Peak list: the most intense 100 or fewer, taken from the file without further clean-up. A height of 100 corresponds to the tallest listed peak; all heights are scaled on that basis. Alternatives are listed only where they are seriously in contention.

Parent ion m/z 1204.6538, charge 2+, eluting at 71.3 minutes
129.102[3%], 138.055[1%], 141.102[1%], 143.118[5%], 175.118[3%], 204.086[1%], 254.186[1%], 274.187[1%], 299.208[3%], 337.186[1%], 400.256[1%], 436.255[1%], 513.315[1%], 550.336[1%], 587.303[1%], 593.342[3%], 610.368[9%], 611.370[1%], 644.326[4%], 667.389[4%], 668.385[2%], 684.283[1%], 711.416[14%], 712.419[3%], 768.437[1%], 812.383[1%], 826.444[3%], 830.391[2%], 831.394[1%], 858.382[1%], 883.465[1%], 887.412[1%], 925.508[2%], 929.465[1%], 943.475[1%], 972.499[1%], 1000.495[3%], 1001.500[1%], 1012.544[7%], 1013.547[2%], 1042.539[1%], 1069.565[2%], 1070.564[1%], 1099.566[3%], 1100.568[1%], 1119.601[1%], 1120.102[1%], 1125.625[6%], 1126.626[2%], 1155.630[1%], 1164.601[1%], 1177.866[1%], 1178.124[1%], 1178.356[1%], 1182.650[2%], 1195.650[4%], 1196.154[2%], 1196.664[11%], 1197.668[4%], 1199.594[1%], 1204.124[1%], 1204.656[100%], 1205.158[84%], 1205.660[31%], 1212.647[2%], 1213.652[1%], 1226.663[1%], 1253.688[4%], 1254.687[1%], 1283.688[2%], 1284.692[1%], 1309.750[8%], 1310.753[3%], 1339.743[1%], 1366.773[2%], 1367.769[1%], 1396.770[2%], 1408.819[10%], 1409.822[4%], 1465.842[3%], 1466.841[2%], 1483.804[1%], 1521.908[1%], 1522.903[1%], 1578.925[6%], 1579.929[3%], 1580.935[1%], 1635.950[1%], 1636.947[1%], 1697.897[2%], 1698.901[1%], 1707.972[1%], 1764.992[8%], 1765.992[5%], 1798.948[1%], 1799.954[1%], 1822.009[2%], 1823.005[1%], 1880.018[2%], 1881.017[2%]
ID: (+57.02)-IKTEDGEGIVIALSVDTPPAAVR
Confidence: 0.85
Modified residues: carbamidomethylation on the N-terminus
Calculated mass: 2407.2959 Da
Matched intensity: 88%
Bonds covered: 20 of 22
Taxon: Homo sapiens
Neutral mass: 2407.293 Da
Order taken from the database: P19-A21
Peak identities: a1 (143.118) | y1 (175.118) | y2 (274.187) | b2 (299.208) | internal-PPAA (337.186) | b3 (400.256) | internal-PPAAV (436.255) | y5 (513.315) | y6-NH3 (593.342) | y6 (610.368) | y6 13C (611.370) | b5 (644.326) | y7 (711.416) | y7 13C (712.419) | b7-H2O (812.383) | y8 (826.444) | b7 (830.391) | b7 13C (831.394) | b8 (887.412) | y9 (925.508) | a9 (972.499) | b9 (1000.495) | b9 13C (1001.500) | y10 (1012.544) | y10 13C (1013.547) | b10 (1099.566) | b10 13C (1100.568) | y22++ (1119.601) | y22++ 13C (1120.102) | y11 (1125.625) | y11 13C (1126.626) | precursor-H2O++ (1195.650) | precursor-H2O++ 13C (1196.154) | y12 (1196.664) | y12 13C (1197.668) | precursor++ (1204.656) | precursor++ 13C (1205.158) | precursor++ 13C2 (1205.660) | b11 (1212.647) | b11 13C (1213.652) | b12 (1283.688) | b12 13C (1284.692) | y13 (1309.750) | y13 13C (1310.753) | b13 (1396.770) | y14 (1408.819) | y14 13C (1409.822) | b14 (1483.804) | y15 (1521.908) | y15 13C (1522.903) | y16 (1578.925) | y16 13C (1579.929) | y16 13C2 (1580.935) | b16 (1697.897) | b16 13C (1698.901) | y17 (1707.972) | y18 (1764.992) | y18 13C (1765.992) | b17 (1798.948) | b17 13C (1799.954) | y19 (1880.018) | y19 13C (1881.017)

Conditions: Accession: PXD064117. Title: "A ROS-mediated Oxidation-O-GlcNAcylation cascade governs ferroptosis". Derived from Homo sapiens. Conditions of this sample: material: immunoprecipitated FOXK2 protein; extract: FOXK2 immunoprecipitation, S-Trap digest. The digest was prepared with trypsin. Fragmentation: HCD; instrument: Orbitrap Fusion Lumos.